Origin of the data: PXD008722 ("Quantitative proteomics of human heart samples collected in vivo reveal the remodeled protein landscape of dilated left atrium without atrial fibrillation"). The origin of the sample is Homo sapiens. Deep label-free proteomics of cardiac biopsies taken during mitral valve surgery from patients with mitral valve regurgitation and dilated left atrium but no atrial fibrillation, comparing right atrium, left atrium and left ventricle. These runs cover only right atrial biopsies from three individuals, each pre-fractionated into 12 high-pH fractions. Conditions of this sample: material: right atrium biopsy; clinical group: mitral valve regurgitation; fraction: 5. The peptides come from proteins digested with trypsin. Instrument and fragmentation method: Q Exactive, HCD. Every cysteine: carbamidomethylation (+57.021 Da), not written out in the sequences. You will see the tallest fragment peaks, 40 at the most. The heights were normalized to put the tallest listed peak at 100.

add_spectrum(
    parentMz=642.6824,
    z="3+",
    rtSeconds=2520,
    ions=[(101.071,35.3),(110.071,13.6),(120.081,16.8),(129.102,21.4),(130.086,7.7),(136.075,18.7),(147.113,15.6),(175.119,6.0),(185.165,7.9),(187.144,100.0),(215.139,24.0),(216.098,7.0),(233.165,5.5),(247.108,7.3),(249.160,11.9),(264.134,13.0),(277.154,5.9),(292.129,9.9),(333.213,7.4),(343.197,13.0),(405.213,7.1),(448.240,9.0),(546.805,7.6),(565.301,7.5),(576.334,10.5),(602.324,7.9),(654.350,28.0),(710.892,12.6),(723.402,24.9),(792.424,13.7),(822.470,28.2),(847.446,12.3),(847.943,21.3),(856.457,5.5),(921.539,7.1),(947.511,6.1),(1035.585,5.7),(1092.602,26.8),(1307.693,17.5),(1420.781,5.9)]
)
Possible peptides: {"TLQYLSQGNVVFKDSVK": "99%"}
Modified residues: none
Matched intensity: 90%
From protein: Small ribosomal subunit protein mS25 (MRPS25, P82663)
Species: Homo sapiens
Observed mass: 1925.025 Da
Order not shown by the fragments: T1-L2, S6-Q7, S15-V16
Identified fragments:
- 101.071: immonium Q
- 120.081: immonium F
- 129.102: y1-H2O
- 130.086: y1-NH3
- 136.075: immonium Y
- 147.113: y1
- 187.144: a2
- 215.139: b2
- 216.098: internal-SQ
- 249.160: internal-YL-CO
- 264.134: internal-QY-CO
- 277.154: internal-YL
- 292.129: internal-QY
- 333.213: y3
- 343.197: b3
- 405.213: internal-LQY
- 448.240: y4
- 546.805: y10++
- 576.334: y5
- 654.350: y12++
- 710.892: y13++
- 723.402: y6
- 792.424: y14++
- 822.470: y7
- 847.446: y15-H2O++
- 847.943: y15-NH3++
- 856.457: y15++
- 921.539: y8
- 1035.585: y9
- 1092.602: y10
- 1307.693: y12
- 1420.781: y13